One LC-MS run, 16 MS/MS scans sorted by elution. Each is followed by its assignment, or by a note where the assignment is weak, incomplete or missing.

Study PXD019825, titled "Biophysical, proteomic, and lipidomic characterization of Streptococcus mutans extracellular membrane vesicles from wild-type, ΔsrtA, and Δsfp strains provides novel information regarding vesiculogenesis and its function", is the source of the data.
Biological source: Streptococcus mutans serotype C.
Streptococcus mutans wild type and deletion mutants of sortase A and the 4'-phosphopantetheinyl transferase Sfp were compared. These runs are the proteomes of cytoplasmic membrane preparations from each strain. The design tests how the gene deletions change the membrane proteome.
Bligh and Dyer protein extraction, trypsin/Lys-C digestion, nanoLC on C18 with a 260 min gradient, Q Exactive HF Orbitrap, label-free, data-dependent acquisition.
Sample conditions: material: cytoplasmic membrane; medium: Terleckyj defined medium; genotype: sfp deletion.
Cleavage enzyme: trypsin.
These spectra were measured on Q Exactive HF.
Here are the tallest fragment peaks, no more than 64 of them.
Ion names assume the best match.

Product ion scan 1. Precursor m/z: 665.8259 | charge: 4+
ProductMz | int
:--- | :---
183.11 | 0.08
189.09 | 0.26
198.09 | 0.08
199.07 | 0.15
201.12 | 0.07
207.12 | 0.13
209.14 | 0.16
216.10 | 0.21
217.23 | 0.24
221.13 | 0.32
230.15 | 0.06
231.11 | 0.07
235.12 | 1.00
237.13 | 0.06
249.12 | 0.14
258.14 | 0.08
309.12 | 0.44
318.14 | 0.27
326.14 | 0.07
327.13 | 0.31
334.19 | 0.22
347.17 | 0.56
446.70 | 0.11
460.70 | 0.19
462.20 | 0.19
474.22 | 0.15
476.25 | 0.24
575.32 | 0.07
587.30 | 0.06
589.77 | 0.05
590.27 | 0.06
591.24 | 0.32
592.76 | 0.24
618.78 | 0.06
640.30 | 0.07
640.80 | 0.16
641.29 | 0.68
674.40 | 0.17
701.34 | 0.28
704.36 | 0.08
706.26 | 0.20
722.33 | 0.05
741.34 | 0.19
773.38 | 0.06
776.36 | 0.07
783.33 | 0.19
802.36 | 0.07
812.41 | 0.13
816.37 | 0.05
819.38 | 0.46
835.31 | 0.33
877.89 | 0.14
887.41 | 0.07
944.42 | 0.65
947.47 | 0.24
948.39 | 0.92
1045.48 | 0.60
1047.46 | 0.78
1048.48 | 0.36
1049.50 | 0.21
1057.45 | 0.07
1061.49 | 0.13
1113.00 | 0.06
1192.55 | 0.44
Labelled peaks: {"y(4)": 476.25, "y(5)": 575.32, "y(6)": 704.36, "y(7)": 819.38, "y(8)": 947.47, "y(14)^2": 812.41, "b(2)": 216.10, "b(10)^2": 592.76, "y(2)-NH3": 258.14, "y(7)-NH3": 802.36, "b(2)-H2O": 198.09, "b(2)-NH3": 199.07, "b(3)-H2O": 326.14, "b(3)-NH3": 327.13, "b(7)-H2O": 783.33, "b(8)-H2O^2": 460.70, "b(13)-H2O^2": 741.34, "int. TKDE": 474.22}
Candidate: QSQVENDHVFSIDLTKDEVSNQK
Probability correct: 90%
Precursor error: +0.7 ppm; Backbone bonds with an ion: 8 of 22; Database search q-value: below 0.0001; Organism: Streptococcus mutans

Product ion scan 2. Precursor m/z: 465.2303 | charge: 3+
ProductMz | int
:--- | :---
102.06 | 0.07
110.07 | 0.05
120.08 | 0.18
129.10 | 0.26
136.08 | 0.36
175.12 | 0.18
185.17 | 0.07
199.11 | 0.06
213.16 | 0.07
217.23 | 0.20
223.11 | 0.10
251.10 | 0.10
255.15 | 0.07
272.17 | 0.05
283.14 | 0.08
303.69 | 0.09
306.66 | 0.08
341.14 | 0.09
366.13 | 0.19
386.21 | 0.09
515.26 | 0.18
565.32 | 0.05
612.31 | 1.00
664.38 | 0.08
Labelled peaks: {"y(1)": 175.12, "y(2)": 272.17, "y(3)": 386.21, "y(4)": 515.26, "y(5)": 612.31, "y(5)^2": 306.66, "y(2)-NH3": 255.15, "a(2)": 283.14, "int. VI-CO": 185.17, "int. VI": 213.16, "int. PEN": 341.14, "immonium E": 102.06, "immonium F": 120.08, "immonium Y": 136.08}
Candidate: YFDGSVIPENPR
Probability correct: 90%
Precursor error: +1.2 ppm; Backbone bonds with an ion: 5 of 11; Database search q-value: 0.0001; Organism: Streptococcus mutans

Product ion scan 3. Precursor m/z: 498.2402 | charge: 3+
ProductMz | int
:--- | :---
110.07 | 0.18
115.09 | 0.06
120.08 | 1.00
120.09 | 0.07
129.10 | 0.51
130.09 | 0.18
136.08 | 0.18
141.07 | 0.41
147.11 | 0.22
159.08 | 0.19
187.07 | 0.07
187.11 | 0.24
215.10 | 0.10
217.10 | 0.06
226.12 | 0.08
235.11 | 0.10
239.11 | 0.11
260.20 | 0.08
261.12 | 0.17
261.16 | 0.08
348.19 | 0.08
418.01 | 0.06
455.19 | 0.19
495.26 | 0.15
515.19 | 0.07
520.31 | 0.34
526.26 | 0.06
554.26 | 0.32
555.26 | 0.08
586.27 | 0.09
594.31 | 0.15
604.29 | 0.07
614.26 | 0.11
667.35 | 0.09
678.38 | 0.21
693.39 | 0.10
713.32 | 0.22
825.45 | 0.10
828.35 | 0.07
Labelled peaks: {"y(1)": 147.11, "y(2)": 261.16, "y(3)": 348.19, "y(4)": 495.26, "y(6)": 693.39, "y(10)^2": 604.29, "b(2)": 187.07, "y(1)-H2O": 129.10, "y(1)-NH3": 130.09, "a(2)": 159.08, "int. DFDH": 515.19, "immonium H": 110.07, "immonium F": 120.08}
Candidate: ADVDFDHVVFSNK
Probability correct: 99%
Precursor error: -0.4 ppm; Backbone bonds with an ion: 7 of 12; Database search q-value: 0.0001; Organism: Streptococcus mutans
Looks chimeric with: THSEVLFSAPYLK (3+), giving b(2) 239.11, y(2) 260.20, b(4) 455.19, y(4) 520.31, b(6) 667.35, y(7) 825.45

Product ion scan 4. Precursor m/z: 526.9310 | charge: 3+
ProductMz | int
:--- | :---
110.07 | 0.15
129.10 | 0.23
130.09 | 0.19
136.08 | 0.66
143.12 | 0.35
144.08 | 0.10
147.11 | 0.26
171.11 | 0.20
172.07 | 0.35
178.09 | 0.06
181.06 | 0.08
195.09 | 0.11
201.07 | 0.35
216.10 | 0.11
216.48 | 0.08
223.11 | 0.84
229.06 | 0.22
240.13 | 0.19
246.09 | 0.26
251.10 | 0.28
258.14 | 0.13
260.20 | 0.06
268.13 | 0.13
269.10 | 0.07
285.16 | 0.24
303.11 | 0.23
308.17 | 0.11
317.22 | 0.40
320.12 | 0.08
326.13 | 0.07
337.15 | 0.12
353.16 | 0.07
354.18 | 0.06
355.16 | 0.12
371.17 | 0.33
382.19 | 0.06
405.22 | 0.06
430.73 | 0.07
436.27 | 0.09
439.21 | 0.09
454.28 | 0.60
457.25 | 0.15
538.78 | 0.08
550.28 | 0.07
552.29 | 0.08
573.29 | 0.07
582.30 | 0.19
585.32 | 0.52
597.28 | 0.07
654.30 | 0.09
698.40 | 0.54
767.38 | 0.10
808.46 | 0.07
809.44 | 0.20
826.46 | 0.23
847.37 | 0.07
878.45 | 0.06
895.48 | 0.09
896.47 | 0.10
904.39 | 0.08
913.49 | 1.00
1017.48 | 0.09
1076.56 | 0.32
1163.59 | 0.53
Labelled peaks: {"y(1)": 147.11, "y(2)": 260.20, "y(3)": 317.22, "y(4)": 454.28, "y(5)": 585.32, "y(6)": 698.40, "y(7)": 826.46, "y(8)": 913.49, "y(8)^2": 457.25, "y(9)": 1076.56, "y(9)^2": 538.78, "y(10)": 1163.59, "y(10)^2": 582.30, "b(2)": 246.09, "b(3)": 303.11, "y(1)-H2O": 129.10, "y(1)-NH3": 130.09, "y(4)-H2O": 436.27, "y(7)-NH3": 809.44, "y(7)-NH3^2": 405.22, "y(8)-H2O": 895.48, "y(8)-NH3": 896.47, "y(10)-H2O^2": 573.29, "b(2)-NH3": 229.06, "int. GL-CO": 143.12, "int. NG-CO": 144.08, "int. GL": 171.11, "int. NG": 172.07, "int. HG": 195.09, "int. SQ": 216.10, "int. SY-CO": 223.11, "int. GLS-H2O": 240.13, "int. SY": 251.10, "int. GLS": 258.14, "int. MH": 269.10, "int. NGL": 285.16, "int. HGL": 308.17, "int. MHG": 326.13, "int. LMH": 382.19, "int. LMHG": 439.21, "immonium H": 110.07, "immonium Y": 136.08}
Candidate: MNGLSYSQLMHGLK
Probability correct: 99%
Precursor error: +1.1 ppm; Backbone bonds with an ion: 12 of 13; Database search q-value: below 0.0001; Organism: Streptococcus mutans

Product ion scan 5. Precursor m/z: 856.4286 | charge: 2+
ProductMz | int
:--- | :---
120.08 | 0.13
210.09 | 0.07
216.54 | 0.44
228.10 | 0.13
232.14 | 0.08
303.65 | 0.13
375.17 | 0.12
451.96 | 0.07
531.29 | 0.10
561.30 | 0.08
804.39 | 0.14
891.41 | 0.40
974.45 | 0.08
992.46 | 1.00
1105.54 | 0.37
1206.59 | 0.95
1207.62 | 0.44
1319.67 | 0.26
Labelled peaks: {"y(2)": 232.14, "y(5)": 531.29, "y(8)": 804.39, "y(9)": 891.41, "y(10)": 992.46, "y(11)": 1105.54, "y(12)": 1206.59, "y(13)": 1319.67, "y(10)-H2O": 974.45, "b(3)-H2O": 228.10, "b(4)-H2O": 375.17, "immonium F": 120.08}
Candidate: GSTFITITSGSEGIEGR
Probability correct: 99%
Precursor error: +0.1 ppm; Backbone bonds with an ion: 8 of 16; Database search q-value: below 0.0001; Organism: Streptococcus mutans

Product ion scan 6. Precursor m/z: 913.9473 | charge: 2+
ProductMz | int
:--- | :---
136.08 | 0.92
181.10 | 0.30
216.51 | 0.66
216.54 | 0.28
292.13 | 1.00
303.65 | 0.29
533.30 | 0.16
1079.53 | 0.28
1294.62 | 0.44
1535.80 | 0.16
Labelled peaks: {"y(5)": 533.30, "y(10)": 1079.53, "y(14)": 1535.80, "b(2)": 292.13, "b(11)": 1294.62, "immonium Y": 136.08}
Candidate: YQLQSQGFDNIADLSK
Probability correct: 60%
Alternative assignments: another sequence or form, probability 40%

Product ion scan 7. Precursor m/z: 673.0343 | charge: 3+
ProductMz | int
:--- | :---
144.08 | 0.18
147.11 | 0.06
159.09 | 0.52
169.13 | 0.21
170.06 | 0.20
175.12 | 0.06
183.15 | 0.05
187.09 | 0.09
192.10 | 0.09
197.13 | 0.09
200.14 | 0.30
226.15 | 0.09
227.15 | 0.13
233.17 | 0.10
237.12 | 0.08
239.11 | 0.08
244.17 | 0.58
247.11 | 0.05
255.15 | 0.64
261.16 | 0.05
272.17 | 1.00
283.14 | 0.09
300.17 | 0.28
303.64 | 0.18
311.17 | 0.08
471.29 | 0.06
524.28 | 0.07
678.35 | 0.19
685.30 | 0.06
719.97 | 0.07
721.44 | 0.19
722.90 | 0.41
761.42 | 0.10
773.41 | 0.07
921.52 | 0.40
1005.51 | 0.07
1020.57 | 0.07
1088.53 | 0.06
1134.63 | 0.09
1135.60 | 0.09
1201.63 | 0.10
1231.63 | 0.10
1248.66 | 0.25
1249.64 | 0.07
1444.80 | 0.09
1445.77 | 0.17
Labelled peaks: {"y(1)": 147.11, "y(2)": 244.17, "y(4)": 471.29, "y(6)": 721.44, "y(8)": 921.52, "y(9)": 1020.57, "y(10)": 1134.63, "y(11)": 1248.66, "y(13)": 1444.80, "y(13)^2": 722.90, "y(14)^2": 773.41, "b(2)": 300.17, "y(2)-H2O": 226.15, "y(11)-NH3": 1231.63, "a(2)": 272.17, "int. PV-CO": 169.13, "int. PV": 197.13, "int. PVN": 311.17, "int. PVNNV": 524.28, "immonium W": 159.09}
Candidate: WLATTPVNNVAEHLNLPK
Probability correct: 99%
Precursor error: +0.9 ppm; Backbone bonds with an ion: 11 of 17; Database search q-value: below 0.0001; Organism: Streptococcus mutans

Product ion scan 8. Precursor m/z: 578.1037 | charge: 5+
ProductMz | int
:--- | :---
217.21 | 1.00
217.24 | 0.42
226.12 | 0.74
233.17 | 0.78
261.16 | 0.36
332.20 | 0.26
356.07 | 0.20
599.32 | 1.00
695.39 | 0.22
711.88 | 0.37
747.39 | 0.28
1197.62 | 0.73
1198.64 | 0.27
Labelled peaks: {"y(6)": 695.39, "y(10)": 1197.62, "y(10)^2": 599.32, "y(12)^2": 711.88, "y(13)^2": 747.39, "int. AIF": 332.20}
Candidate: FQSEWTGLAIFLAPQPNYKPHKGEK
Probability correct: 60%
Alternative assignments: another sequence or form, probability 40%

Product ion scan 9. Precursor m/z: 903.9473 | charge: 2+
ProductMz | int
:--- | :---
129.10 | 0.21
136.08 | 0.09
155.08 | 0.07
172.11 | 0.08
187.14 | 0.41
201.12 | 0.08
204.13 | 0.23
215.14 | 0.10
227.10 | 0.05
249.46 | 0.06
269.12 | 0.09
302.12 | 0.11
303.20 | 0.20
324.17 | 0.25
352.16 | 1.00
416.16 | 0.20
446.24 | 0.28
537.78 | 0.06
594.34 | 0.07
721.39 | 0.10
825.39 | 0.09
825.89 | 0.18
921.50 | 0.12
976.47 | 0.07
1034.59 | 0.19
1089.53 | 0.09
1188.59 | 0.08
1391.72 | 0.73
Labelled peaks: {"y(2)": 204.13, "y(3)": 303.20, "y(7)": 721.39, "y(9)": 921.50, "y(10)": 1034.59, "y(13)": 1391.72, "b(4)": 269.12, "b(5)": 416.16, "y(1)-H2O": 129.10, "b(5)-CH4SO": 352.16, "int. PGM[Oxidation]": 302.12}
Candidate: GGPGM[Oxidation]PEMLSLSSMIVGK
Probability correct: 90%
Precursor error: +4.1 ppm; Backbone bonds with an ion: 7 of 17; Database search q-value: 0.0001; Organism: Streptococcus mutans

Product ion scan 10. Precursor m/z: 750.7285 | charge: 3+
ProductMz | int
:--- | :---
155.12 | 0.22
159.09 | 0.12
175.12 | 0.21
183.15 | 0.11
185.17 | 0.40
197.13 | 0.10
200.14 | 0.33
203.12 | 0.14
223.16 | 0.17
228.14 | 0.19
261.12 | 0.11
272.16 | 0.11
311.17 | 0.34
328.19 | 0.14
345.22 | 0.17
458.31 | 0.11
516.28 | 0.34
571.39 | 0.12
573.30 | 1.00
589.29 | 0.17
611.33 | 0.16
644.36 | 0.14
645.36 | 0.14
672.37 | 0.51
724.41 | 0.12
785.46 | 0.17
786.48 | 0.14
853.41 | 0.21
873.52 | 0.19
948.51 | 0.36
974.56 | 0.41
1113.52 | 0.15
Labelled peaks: {"y(6)": 516.28, "y(7)": 573.30, "y(8)": 672.37, "y(9)": 785.46, "y(10)": 948.51, "b(2)": 228.14, "b(3)-H2O": 311.17, "a(2)": 200.14}
Candidate: NITISVNQGEFVYLVGPSGAGK
Probability correct: 90%
Precursor error: -2.5 ppm; Backbone bonds with an ion: 6 of 21; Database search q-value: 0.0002; Organism: Streptococcus mutans
Looks chimeric with: KIFDFSDPYYTSNTLLAVR (3+), giving y(1) 175.12, y(3) 345.22, y(4) 458.31, y(5) 571.39, y(7) 786.48, y(8) 873.52, y(9) 974.56, b(9) 1113.52

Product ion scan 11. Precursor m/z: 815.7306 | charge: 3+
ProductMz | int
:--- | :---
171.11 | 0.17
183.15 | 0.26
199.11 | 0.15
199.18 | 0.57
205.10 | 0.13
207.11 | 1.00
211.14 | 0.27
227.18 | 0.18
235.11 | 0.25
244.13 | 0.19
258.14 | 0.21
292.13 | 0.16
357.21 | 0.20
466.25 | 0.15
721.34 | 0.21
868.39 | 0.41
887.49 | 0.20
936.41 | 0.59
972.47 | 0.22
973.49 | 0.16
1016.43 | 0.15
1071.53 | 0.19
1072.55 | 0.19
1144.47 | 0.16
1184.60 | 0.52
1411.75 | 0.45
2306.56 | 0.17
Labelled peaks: {"y(7)": 721.34, "y(8)": 868.39, "y(10)": 1144.47, "b(2)": 227.18, "a(2)": 199.18, "int. SGV": 244.13, "int. ISG": 258.14, "int. ISGV": 357.21}
Candidate: LISGVLAGQDFTVEM[Oxidation]FGDDSLSK
Probability correct: 60%
Alternative assignments: another sequence or form, probability 40%

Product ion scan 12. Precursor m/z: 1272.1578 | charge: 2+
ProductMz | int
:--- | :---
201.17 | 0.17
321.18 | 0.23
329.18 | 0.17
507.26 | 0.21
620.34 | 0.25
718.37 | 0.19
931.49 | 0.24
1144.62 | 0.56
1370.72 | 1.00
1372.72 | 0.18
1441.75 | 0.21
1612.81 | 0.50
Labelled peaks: {"y(3)": 321.18, "y(4)": 507.26, "y(5)": 620.34, "y(10)": 1144.62, "y(12)": 1370.72, "y(13)": 1441.75, "y(15)": 1612.81, "b(8)": 931.49, "int. LNT": 329.18}
Candidate: FLNTLDNIGNAPEPNLTVLWSSK
Probability correct: 90%
Precursor error: -2.2 ppm; Backbone bonds with an ion: 7 of 22; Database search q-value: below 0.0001; Organism: Streptococcus mutans

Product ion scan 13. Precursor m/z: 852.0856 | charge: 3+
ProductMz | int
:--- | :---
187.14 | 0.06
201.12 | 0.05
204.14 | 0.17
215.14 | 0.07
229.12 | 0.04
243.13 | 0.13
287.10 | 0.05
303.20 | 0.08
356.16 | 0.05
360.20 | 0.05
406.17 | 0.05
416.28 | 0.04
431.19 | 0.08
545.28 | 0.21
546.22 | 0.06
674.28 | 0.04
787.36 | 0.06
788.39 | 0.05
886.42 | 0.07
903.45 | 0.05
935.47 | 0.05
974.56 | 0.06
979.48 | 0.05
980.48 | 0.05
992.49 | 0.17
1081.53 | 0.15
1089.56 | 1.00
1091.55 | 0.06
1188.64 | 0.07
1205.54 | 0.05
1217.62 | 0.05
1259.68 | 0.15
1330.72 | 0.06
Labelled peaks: {"y(2)": 204.14, "y(3)": 303.20, "y(4)": 416.28, "y(8)": 935.47, "y(9)": 992.49, "y(10)": 1089.56, "y(10)^2": 545.28, "b(3)": 287.10, "b(12)": 1205.54, "int. SL": 201.12, "int. LE-CO": 215.14, "int. LE": 243.13, "int. PGFE": 431.19, "int. PGFED": 546.22, "int. PGFEDQ": 674.28}
Candidate: GDNFSLELGSGQFIPGFEDQLVGK
Probability correct: 90%
Precursor error: -1.5 ppm; Backbone bonds with an ion: 8 of 23; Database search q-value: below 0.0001; Organism: Streptococcus mutans

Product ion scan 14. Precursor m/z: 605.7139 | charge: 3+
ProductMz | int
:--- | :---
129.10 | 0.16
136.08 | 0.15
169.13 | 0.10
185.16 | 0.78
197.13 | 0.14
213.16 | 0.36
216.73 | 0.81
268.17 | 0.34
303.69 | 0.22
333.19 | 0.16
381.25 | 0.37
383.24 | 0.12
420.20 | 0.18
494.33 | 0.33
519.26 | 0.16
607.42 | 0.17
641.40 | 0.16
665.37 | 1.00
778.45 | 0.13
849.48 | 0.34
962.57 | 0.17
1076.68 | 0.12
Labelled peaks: {"y(3)": 383.24, "y(6)": 665.37, "y(6)^2": 333.19, "y(7)": 778.45, "y(8)": 849.48, "y(9)": 962.57, "b(2)": 213.16, "y(1)-H2O": 129.10, "a(2)": 185.16, "int. PV-CO": 169.13, "int. PV": 197.13, "int. PVA": 268.17, "int. PVAL": 381.25, "int. PANH": 420.20, "int. PVALL": 494.33, "int. PVALLL": 607.42}
Candidate: IVFPVALLLALPANHVK
Probability correct: 90%
Precursor error: +0.9 ppm; Backbone bonds with an ion: 6 of 16; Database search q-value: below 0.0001; Organism: Streptococcus mutans

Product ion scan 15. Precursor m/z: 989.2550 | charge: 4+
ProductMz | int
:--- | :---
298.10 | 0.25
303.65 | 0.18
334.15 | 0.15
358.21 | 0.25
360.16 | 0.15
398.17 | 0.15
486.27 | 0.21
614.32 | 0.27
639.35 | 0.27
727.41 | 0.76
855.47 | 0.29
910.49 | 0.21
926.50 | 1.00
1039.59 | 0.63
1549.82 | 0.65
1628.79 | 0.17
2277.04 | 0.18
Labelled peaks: {"y(3)": 358.21, "y(4)": 486.27, "y(5)": 614.32, "y(6)": 727.41, "y(7)": 855.47, "y(8)": 926.50, "y(9)": 1039.59, "y(14)": 1549.82, "b(19)": 2277.04, "b(3)-H2O": 298.10, "int. IDM": 360.16, "int. PADN": 398.17}
Candidate: EADFWAGQSWREELIDMLVKPADNILAQLQQNPK
Probability correct: 90%
Precursor error: +3.2 ppm; Backbone bonds with an ion: 9 of 33; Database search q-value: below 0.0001

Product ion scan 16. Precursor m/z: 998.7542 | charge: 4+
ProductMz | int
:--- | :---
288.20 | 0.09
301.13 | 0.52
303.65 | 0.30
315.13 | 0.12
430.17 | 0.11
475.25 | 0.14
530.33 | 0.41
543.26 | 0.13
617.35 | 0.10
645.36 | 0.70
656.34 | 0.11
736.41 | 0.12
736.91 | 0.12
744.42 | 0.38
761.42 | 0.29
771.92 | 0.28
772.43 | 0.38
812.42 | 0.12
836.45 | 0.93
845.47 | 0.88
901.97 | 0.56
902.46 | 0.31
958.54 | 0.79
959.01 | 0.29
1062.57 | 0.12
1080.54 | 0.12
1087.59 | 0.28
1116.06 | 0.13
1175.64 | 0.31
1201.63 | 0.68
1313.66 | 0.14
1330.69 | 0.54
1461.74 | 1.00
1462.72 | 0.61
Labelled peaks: {"y(2)": 288.20, "y(4)": 530.33, "y(5)": 645.36, "y(6)": 744.42, "y(7)": 845.47, "y(8)": 958.54, "y(9)": 1087.59, "y(10)": 1201.63, "y(11)": 1330.69, "y(12)": 1461.74, "b(2)": 301.13, "b(3)": 430.17, "b(4)": 543.26, "b(5)": 656.34, "b(7)": 812.42, "b(8)^2": 475.25, "b(9)": 1062.57, "b(10)": 1175.64, "b(14)^2": 736.41, "b(15)^2": 771.92, "b(16)^2": 836.45, "b(17)^2": 901.97, "y(11)-NH3": 1313.66, "int. NEA": 315.13, "b(14)^2 isotope": 736.91, "b(15)^2 isotope": 772.43}
Candidate: YHEILGVHIIGPAAAEMINEASTIMENELTVDELLR
Probability correct: 99%
Precursor error: -4.9 ppm; Backbone bonds with an ion: 22 of 35; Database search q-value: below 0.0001; Organism: Streptococcus mutans